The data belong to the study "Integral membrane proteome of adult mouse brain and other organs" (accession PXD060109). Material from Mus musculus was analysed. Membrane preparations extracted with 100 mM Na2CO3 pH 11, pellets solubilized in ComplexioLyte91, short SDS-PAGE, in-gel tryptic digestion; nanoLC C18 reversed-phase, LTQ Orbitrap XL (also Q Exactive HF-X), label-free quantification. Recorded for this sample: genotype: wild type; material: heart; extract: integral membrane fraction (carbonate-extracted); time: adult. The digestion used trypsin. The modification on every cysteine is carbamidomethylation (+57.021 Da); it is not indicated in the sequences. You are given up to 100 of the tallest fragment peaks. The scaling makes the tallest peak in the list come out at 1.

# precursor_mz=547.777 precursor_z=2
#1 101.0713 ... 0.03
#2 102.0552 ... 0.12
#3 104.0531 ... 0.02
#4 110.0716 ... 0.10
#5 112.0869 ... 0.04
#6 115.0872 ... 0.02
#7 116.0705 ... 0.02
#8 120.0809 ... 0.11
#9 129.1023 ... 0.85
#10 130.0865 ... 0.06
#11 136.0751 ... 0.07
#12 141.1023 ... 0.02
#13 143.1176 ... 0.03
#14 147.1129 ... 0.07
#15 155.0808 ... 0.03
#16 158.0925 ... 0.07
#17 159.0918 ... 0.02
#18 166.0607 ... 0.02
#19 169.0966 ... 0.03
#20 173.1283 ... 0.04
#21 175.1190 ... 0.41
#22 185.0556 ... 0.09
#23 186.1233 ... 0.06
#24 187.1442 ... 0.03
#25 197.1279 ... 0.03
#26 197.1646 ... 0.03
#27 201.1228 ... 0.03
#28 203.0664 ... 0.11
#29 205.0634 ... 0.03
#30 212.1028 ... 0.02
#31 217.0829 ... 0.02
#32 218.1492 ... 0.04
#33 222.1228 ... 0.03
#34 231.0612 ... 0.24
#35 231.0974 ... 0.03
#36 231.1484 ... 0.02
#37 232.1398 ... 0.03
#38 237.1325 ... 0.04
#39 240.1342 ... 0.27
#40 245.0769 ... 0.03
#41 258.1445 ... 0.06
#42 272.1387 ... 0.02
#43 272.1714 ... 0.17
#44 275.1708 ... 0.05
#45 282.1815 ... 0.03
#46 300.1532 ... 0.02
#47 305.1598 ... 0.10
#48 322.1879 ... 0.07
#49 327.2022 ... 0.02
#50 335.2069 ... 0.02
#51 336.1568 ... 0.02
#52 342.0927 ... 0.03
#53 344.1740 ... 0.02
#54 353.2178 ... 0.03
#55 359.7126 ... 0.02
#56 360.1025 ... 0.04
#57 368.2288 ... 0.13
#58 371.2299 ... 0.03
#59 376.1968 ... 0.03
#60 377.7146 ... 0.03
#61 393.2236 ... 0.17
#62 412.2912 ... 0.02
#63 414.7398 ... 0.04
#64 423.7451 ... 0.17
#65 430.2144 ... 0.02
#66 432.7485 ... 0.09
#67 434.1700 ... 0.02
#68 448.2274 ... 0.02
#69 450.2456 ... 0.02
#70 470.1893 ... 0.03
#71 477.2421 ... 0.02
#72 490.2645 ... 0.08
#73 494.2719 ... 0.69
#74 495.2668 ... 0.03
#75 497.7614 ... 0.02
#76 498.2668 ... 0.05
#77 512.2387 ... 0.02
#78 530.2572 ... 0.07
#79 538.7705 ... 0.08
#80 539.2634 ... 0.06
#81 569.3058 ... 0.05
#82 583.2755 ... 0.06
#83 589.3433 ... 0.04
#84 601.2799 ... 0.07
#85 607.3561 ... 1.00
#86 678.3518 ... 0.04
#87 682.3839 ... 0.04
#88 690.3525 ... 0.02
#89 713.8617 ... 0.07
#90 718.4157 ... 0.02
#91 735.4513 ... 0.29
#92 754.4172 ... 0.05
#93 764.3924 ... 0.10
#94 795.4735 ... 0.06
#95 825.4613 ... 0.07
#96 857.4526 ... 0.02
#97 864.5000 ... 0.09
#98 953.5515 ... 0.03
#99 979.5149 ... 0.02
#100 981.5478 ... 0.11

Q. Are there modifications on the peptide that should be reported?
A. No, none to report.

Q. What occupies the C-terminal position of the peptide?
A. That is arginine (R).

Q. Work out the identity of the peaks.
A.
y1 +R 175.1190
y2 +F 322.1879
y3 +A 393.2236
y4 +T 494.2719
y5 +L 607.3561
y6 +K 735.4513
y6^2 368.2288
y7 +E 864.5000
y7^2 432.7485
y8 +D 979.5149
y8^2 490.2645
b2 +DD 231.0612
b3 +E 360.1025
b5 +KL 601.2799
y1-NH3 158.0925
y2-NH3 305.1598
y3-NH3 376.1968
y4-NH3 477.2421
y5-H2O 589.3433
y6-NH3^2 359.7126
y7-H2O^2 423.7451
b3-H2O 342.0927
b4-H2O 470.1893
b5-H2O 583.2755
a2 203.0664
precursor-H2O^2 538.7705
precursor-NH3^2 539.2634
int DE-CO 217.0829
int EK-H2O 240.1342
int DE 245.0769
int EK 258.1445
int EKL-H2O 353.2178
int EKL 371.2299
imm(E) 102.0552
imm(R-NH3) 112.0869
imm(F) 120.0809

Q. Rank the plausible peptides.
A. DDEKLTAFR (firm, 99%)

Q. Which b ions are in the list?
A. b2, b3 and b5.

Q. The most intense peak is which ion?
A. m/z 607.3561: y5, the last 5 residues (LTAFR), charge 1+.

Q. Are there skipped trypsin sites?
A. 1, located after K4.

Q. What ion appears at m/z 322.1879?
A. Assignment for m/z 322.1879: y2, i.e. the last 2 residues (FR), charge 1+.